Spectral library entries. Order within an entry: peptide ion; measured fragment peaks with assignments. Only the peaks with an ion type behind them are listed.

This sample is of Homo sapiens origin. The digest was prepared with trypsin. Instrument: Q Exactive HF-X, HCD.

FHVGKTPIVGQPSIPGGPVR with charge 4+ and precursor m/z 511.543
[582.337, 1000] y6 | [291.671, 880] y6++ | [485.283, 666] y5 | [285.133, 346] b2
[175.119, 223] y1 | [582.830, 202] b11++ | [384.203, 172] b3 | [574.323, 127] b11-NH3++
[428.263, 115] y4 | [678.394, 93] y7-NH3 | [665.863, 80] b13-H2O++ | [880.508, 62] b8
[565.309, 61] y6-NH3 | [573.824, 50] b11-H2O++ | [519.297, 48] b10++ iso1 | [490.289, 43] b9++
[518.796, 42] b10++ | [440.756, 41] b8++
Assignment confidence: very high

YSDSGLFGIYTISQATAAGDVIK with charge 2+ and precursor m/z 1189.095
[1437.755, 1000] y14 | [1060.567, 830] y11 | [1607.862, 592] y16 | [1274.693, 536] y13
[845.473, 371] y9 | [1173.639, 320] y12 | [1754.903, 302] y17 | [531.315, 283] y5
[774.438, 267] y8 | [673.382, 252] y7 | [595.270, 231] a6 | [602.347, 230] y6
[940.437, 158] b9 | [827.343, 150] b8 | [770.329, 146] b7 | [258.144, 139] internal SGL
[623.259, 138] b6 | [922.418, 132] b9-H2O | [605.254, 131] b6-H2O | [752.320, 119] b7-H2O
[973.522, 110] y10 | [366.129, 103] b3 | [215.139, 98] internal TI | [742.340, 95] a7
[510.181, 89] b5 | [260.196, 89] y2 | [359.264, 86] y3 | [912.437, 82] a9
[1736.911, 77] y17-H2O | [799.359, 76] a8 | [1180.578, 76] precursor-NH3++ | [251.103, 73] b2
[348.118, 70] b3-H2O | [956.491, 68] y10-NH3
Assignment confidence: very high

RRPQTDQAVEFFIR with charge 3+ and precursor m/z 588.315
[377.701, 1000] b6++ | [175.119, 394] y1 | [1009.549, 218] y8 | [591.305, 199] b10++
[738.371, 184] b12++ | [582.340, 176] y4 | [711.382, 172] y5 | [810.449, 165] y6
[582.645, 150] precursor-NH3+++ | [664.837, 150] b11++ | [288.203, 125] y2 | [881.486, 90] y7
[369.189, 64] b6-NH3++ | [158.092, 59] y1-NH3 | [526.783, 55] b9++ | [477.248, 55] b8++
[226.119, 54] internal PQ | [936.468, 53] b8-NH3 | [737.364, 50] b6-NH3 | [795.410, 49] y13-NH3++
[441.731, 48] b7++ | [157.108, 46] b2++ | [468.735, 45] b8-NH3++ | [794.916, 45] b13++
[433.217, 44] b7-NH3++ | [271.177, 43] y2-NH3 | [435.272, 42] y3 | [296.182, 35] b2-NH3
[992.516, 35] y8-NH3 | [991.531, 33] y8-H2O | [865.419, 31] b7-NH3
Assignment confidence: very high

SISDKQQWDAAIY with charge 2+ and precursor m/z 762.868
[173.128, 1000] a2 | [201.123, 812] b2 | [159.091, 371] imm W | [295.165, 349] y2
[136.076, 324] imm Y | [1230.572, 286] b11 | [444.246, 271] internal ISDK | [580.273, 263] b10++
[544.753, 246] b9++ | [182.081, 194] y1 | [157.134, 158] internal AI-CO | [787.392, 138] b7
[258.108, 112] internal DAA | [183.113, 109] b2-H2O | [185.129, 107] internal AI | [571.267, 83] b10-H2O++
[1213.552, 80] b11-NH3 | [244.128, 79] internal DK | [187.071, 78] internal DA | [615.791, 76] b11++
[973.471, 76] b8 | [659.333, 75] b6 | [373.149, 69] internal WDA | [302.111, 64] internal WD
[1212.562, 60] b11-H2O | [1088.504, 57] b9 | [1159.532, 55] b10 | [535.747, 52] b9-H2O++
[288.155, 50] b3 | [371.189, 48] internal DAAI | [607.280, 45] b11-NH3++ | [159.076, 44] internal DA-CO
[641.320, 36] b6-H2O | [331.159, 36] internal SDK | [536.242, 35] b9-NH3++
Assignment confidence: very high

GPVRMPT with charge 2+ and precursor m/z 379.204
[70.066, 1000] imm P | [127.087, 633] a2 | [155.081, 390] b2 | [603.328, 321] y5
[217.118, 308] y2 | [72.081, 302] imm V | [350.694, 202] y6++ | [410.250, 153] b4
[504.257, 147] y4 | [541.288, 130] b5 | [104.053, 80] imm M | [513.292, 72] a5
[74.061, 68] imm T | [112.087, 67] imm R-NH3 | [205.628, 66] b4++ | [102.056, 60] y1-H2O
[271.148, 49] b5++ | [199.106, 39] y2-H2O | [348.157, 38] y3 | [484.268, 35] internal PVRM
Assignment confidence: high